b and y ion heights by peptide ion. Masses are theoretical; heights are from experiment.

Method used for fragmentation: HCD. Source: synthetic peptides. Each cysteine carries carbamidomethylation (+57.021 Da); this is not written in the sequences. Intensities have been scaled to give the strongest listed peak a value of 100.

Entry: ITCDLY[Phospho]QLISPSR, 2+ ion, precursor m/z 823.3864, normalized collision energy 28
446.236,100 (y4)
359.204,33 (y3)
1043.492,32 (y8)
1271.603,27 (y10)
559.320,23 (y5)
800.462,19 (y7)
672.404,16 (y6)
1156.576,15 (y9)
974.369,14 (b7)
1087.453,14 (b8)
490.197,13 (b4)
1431.634,13 (y11)
716.321,12 (y11 2+)
215.139,7 (b2)
175.119,5 (y1)
603.281,5 (b5)
846.310,5 (b6)
1200.537,5 (b9)
766.844,4 (y12 2+)
1532.682,3 (y12)
262.151,1 (y2)
375.170,1 (b3)

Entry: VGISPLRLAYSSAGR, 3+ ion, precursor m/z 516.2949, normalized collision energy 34
724.404,100 (y14 2+)
639.352,90 (y12 2+)
595.836,56 (y11 2+)
695.894,25 (y13 2+)
157.097,6 (b2)
477.242,6 (y5)
711.342,4 (y7)
824.426,4 (y8)
175.119,3 (y1)
390.210,3 (y4)
270.181,2 (b3)
357.213,2 (b4)
547.309,2 (y10 2+)
303.178,1 (y3)
490.767,1 (y9 2+)
686.883,1 (b14 2+)

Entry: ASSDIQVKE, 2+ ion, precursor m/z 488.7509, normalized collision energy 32
276.155,100 (y2)
818.425,88 (y7)
159.076,65 (b2)
375.224,48 (y3)
616.366,46 (y5)
503.282,42 (y4)
731.393,40 (y6)
905.457,37 (y8)
148.060,22 (y1)
361.135,18 (b4)
308.687,4 (y5 2+)
602.278,4 (b6)
701.346,4 (b7)
453.232,2 (y8 2+)
409.716,1 (y7 2+)

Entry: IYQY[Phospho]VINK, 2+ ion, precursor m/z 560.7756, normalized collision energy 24
844.396,100 (y6)
504.234,73 (y7 2+)
716.338,44 (y5)
277.155,39 (b2)
1007.460,36 (y7)
422.702,20 (y6 2+)
261.156,12 (y2)
405.213,8 (b3)
747.311,8 (b5)
374.240,6 (y3)
473.308,5 (y4)
648.243,5 (b4)
860.395,4 (b6)
147.113,3 (y1)
974.438,1 (b7)

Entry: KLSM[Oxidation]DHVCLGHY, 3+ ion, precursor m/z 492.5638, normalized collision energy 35
182.081,100 (y1)
319.140,52 (y2)
617.753,40 (y10 2+)
649.276,33 (y5)
376.162,29 (y3)
364.673,24 (b6 2+)
674.295,24 (y11 2+)
242.186,14 (b2)
443.205,14 (y7 2+)
494.223,14 (b8 2+)
748.345,14 (y6)
489.246,12 (y4)
728.340,12 (b6)
574.237,10 (y9 2+)
414.208,7 (b7 2+)
500.719,7 (y8 2+)
579.276,7 (b10 2+)
374.676,5 (y6 2+)
591.281,5 (b5)
885.404,5 (y7)
550.765,2 (b9 2+)
647.805,2 (b11 2+)
1000.431,2 (y8)

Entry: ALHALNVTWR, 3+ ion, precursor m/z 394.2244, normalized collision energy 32
462.246,100 (y3)
361.198,68 (y2)
322.187,34 (b3)
175.119,33 (y1)
393.224,30 (b4)
620.352,26 (b6)
506.309,20 (b5)
561.314,17 (y4)
185.128,4 (b2)
231.627,4 (y3 2+)
675.357,3 (y5)
719.420,3 (b7)
310.679,2 (b6 2+)
360.214,2 (b7 2+)

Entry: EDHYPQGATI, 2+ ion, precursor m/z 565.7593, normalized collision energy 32
233.150,100 (y2)
545.199,90 (b4)
382.136,75 (b3)
898.369,52 (b8)
132.102,42 (y1)
827.332,32 (b7)
770.310,23 (b6)
999.417,13 (b9)
500.212,9 (b9 2+)
414.170,8 (b7 2+)
449.688,8 (b8 2+)
642.252,6 (b5)
586.320,5 (y6)
385.659,3 (b6 2+)
304.187,1 (y3)

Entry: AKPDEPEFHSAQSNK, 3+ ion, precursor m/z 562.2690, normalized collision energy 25
743.334,100 (y13 2+)
200.139,16 (b2)
637.294,8 (y11 2+)
572.773,4 (y10 2+)
459.725,3 (y8 2+)
634.315,3 (y6)
694.807,3 (y12 2+)
1144.538,3 (y10)
771.374,2 (y7)

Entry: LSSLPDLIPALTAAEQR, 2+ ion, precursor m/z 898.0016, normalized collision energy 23
956.516,100 (y9)
697.886,41 (y13 2+)
1394.764,33 (y13)
839.487,24 (b8)
1069.600,13 (y10)
401.239,10 (b4)
726.403,10 (b7)
288.155,5 (b3)
675.342,5 (y6)
754.428,4 (y14 2+)
1182.684,3 (y11)
503.257,2 (y4)
574.294,2 (y5)
613.319,2 (b6)
788.426,2 (y7)
797.944,2 (y15 2+)
859.463,2 (y8)
1120.661,2 (b11)
201.123,1 (b2)
303.178,1 (y2)
432.220,1 (y3)
1297.711,1 (y12)

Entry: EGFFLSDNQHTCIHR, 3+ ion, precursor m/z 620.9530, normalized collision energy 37
686.340,100 (y5)
823.399,74 (y6)
634.283,71 (y10 2+)
175.119,62 (y1)
585.293,42 (y4)
690.826,41 (y11 2+)
312.178,39 (y2)
187.071,32 (b2)
334.140,23 (b3)
533.254,21 (y8 2+)
412.203,15 (y6 2+)
425.262,15 (y3)
590.767,15 (y9 2+)
764.360,14 (y12 2+)
951.458,14 (y7)
1267.560,14 (y10)
1065.501,9 (y8)
481.208,4 (b4)
1180.528,4 (y9)
476.233,2 (y7 2+)

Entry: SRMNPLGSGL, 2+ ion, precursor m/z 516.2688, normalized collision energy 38
489.224,100 (b4)
132.102,39 (y1)
189.123,38 (y2)
756.382,21 (b7)
699.361,20 (b6)
900.436,11 (b9)
586.277,7 (b5)
843.414,7 (b8)
244.140,6 (b2)
276.155,6 (y3)
293.642,6 (b5 2+)
375.181,5 (b3)
543.314,3 (y6)
333.177,2 (y4)
350.184,1 (b6 2+)
378.695,1 (b7 2+)

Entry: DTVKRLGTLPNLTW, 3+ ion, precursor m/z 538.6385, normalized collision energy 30
205.097,100 (y1)
598.343,81 (b11 2+)
306.145,34 (y2)
654.885,34 (b12 2+)
705.409,21 (b13 2+)
984.584,14 (b9)
217.082,13 (b2)
492.795,11 (b9 2+)
541.322,7 (b10 2+)
649.883,5 (y11 2+)
1195.679,5 (b11)
316.150,3 (b3)
600.346,2 (b5)
871.500,2 (b8)
713.430,1 (b6)

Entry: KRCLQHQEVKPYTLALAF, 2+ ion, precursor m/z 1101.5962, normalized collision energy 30
983.538,100 (b16 2+)
1019.057,92 (b17 2+)
926.996,73 (b15 2+)
891.478,37 (b14 2+)
1307.700,28 (b10)
1179.605,20 (b9)
834.936,15 (b13 2+)
1080.537,14 (b8)
895.492,13 (y8)
686.377,11 (b5)
823.436,11 (b6)
951.494,9 (b7)
784.412,8 (b12 2+)
1023.587,7 (y9)
654.354,6 (b10 2+)
558.318,4 (b4)
590.306,4 (b9 2+)
285.203,3 (b2)
702.880,3 (b11 2+)
1037.549,2 (y17 2+)
1122.656,2 (y10)
1251.698,2 (y11)
237.123,1 (y2)
690.382,1 (y12 2+)

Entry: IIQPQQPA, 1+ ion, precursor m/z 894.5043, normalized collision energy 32
315.166,100 (y3)
668.336,63 (y6)
443.225,25 (y4)
355.234,15 (b3)
540.278,13 (y5)
580.345,8 (b5)
227.175,6 (b2)